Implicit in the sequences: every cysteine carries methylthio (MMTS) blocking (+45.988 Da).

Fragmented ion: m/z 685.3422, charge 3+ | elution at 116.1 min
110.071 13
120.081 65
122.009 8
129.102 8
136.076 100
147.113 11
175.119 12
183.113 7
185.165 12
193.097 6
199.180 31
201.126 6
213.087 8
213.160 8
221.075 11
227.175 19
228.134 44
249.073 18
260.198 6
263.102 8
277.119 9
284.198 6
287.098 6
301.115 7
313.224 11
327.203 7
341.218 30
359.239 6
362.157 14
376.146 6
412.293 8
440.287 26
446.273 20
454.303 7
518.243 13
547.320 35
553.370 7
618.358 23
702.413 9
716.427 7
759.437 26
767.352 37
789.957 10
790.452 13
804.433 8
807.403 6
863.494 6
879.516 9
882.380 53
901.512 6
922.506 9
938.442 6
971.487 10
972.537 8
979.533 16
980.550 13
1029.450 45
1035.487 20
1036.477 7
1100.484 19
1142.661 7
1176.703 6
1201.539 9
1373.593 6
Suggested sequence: GAVIVLGAGDTAFDCATSALR 99%
PTMs: only the fixed ones | Theoretical neutral mass: 2052.9972 Da | Mass error: +3.7 ppm | Share of listed intensity explained: 49% | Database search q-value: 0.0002 | Protein: Dihydropyrimidine dehydrogenase [NADP(+)] (Dpyd, O89000)
Peak annotations:
120.081,F immonium
882.380,y8
1029.450,y9
228.134,b3
767.352,y7
547.320,y5
341.218,b4
440.287,b5
618.358,y6
446.273,y4
1100.484,y10
185.165,int VI-CO
175.119,y1
313.224,a4
1201.539,y11
263.102,int FD
213.160,int VI
412.293,a5
553.370,b6
301.115,int GAGD
1373.593,y13
359.239,y3
284.198,int AVI

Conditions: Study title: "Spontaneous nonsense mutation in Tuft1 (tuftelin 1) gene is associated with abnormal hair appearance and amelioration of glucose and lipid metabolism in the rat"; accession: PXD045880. The sample derives from Rattus norvegicus. Recorded for this sample: strain: BXH6 recombinant inbred; material: liver; genotype: Tuft1 nonsense mutant. For digestion, trypsin was used. Acquired on Orbitrap Exploris 480 with HCD.